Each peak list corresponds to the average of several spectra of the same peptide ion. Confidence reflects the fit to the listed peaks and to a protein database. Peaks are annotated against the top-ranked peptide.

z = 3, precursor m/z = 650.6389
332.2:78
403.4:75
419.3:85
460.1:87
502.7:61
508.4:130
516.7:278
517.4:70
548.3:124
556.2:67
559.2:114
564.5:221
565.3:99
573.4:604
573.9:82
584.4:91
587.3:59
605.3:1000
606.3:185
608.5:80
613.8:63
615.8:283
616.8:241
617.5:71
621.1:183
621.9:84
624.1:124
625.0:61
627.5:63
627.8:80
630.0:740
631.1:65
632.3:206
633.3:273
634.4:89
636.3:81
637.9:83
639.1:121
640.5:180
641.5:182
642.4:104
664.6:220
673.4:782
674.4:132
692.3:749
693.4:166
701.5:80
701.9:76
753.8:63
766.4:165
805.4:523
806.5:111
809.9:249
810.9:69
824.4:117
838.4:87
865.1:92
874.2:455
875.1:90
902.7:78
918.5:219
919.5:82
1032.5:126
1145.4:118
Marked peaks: y4 = 332.2; y9++ = 403.4; y5 = 419.3; y10++ or b7++ = 460.1; b8++ or y11++ = 516.7; y6 = 548.3; b9-H2O++ = 564.5; b9++ = 573.4; y7 = 605.3; y7 isotope = 606.3; b10++ = 630.0; b11++ = 673.4; y8 = 692.3; y8 isotope = 693.4; b12++ = 701.9; b13++ = 766.4; y9 = 805.4; y9 isotope = 806.5; b14++ = 809.9; b15++ = 838.4; b16-H2O++ = 865.1; b16++ = 874.2; b17++ = 902.7; y10 = 918.5; y10 isotope = 919.5; b8 = 1032.5; b9 = 1145.4
Rank 1: SYHENQC[Carbamidomethyl]IIISGESGAGK - 0.99
Formula: C81H128N24O30S
Theoretical neutral mass: 1948.8949 Da
Organism: Schizosaccharomyces pombe
Stretches of unproven order: S1-I8

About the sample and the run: The biological material was derived from Schizosaccharomyces pombe. Ion dissociation was performed by CID. Fragment masses are of low resolution, good to about 0.5 m/z.